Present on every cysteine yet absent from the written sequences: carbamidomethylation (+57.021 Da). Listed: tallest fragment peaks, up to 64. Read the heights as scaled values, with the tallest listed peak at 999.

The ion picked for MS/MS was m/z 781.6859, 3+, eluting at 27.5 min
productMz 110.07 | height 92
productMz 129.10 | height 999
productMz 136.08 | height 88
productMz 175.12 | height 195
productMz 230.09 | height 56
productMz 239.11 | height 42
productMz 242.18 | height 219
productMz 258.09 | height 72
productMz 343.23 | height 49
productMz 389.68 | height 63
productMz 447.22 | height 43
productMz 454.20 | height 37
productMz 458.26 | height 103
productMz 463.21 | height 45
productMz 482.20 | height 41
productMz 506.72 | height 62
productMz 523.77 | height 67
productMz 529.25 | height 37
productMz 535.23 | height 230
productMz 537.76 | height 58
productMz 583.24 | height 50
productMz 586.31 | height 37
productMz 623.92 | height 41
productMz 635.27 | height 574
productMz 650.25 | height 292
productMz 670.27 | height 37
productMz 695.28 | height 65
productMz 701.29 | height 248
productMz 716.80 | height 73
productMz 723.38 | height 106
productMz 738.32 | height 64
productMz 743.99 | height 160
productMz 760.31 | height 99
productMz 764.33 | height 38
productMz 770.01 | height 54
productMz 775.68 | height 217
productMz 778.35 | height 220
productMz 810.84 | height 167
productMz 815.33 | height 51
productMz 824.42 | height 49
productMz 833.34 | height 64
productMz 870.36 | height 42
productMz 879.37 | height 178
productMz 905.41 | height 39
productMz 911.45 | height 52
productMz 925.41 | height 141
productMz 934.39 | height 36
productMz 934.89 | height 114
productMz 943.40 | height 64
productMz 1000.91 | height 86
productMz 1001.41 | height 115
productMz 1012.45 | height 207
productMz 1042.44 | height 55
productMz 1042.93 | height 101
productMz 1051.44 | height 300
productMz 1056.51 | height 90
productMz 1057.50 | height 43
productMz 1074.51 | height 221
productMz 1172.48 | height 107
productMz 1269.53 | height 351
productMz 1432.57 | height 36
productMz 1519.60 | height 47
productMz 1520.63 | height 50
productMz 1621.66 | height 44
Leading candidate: LKTDQHTSYPCSFKDCAER [near certain, 98%]
Modifications: only the fixed ones; Error: -2.6 ppm; Share of listed intensity explained: 77%; Source protein: AN1-type zinc finger protein 1 (ZFAND1, Q8TCF1); Species: Homo sapiens; Precursor neutral mass: 2342.036 Da
Annotated peaks:
175.12: y1
535.23: y4
650.25: y5
778.35: y6
389.68: y6 2+
925.41: y7
463.21: y7 2+
1012.45: y8
506.72: y8 2+
1172.48: y9
1269.53: y10
635.27: y10 2+
716.80: y11 2+
760.31: y12 2+
810.84: y13 2+
879.37: y14 2+
943.40: y15 2+
1000.91: y16 2+
1051.44: y17 2+
701.29: y17 3+
743.99: y18 3+
242.18: b2
343.23: b3
458.26: b4
723.38: b6
824.42: b7
911.45: b8
1074.51: b9
537.76: b9 2+
454.20: y7-H2O 2+
870.36: y14-H2O 2+
934.39: y15-H2O 2+
934.89: y15-NH3 2+
1042.44: y17-H2O 2+
1042.93: y17-NH3 2+
447.22: b8-H2O 2+
1056.51: b9-H2O
1057.50: b9-NH3
529.25: b9-NH3 2+
775.68: p-H2O 3+
230.09: internal PC-CO
239.11: internal HT
258.09: internal PC
482.20: internal TDQH
110.07: H immonium
136.08: Y immonium
1001.41: y16 2+ 13C

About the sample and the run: Organism of origin: Homo sapiens. The sample: extract: whole proteome; method: triplex SILAC (light/medium/heavy), basic reversed-phase fractionation, Q Exactive; silac mix: light lenalidomide 1 uM, medium lenalidomide 10 uM, heavy DMSO; fraction: 21. The digesting enzyme was trypsin. Fragmentation type: HCD.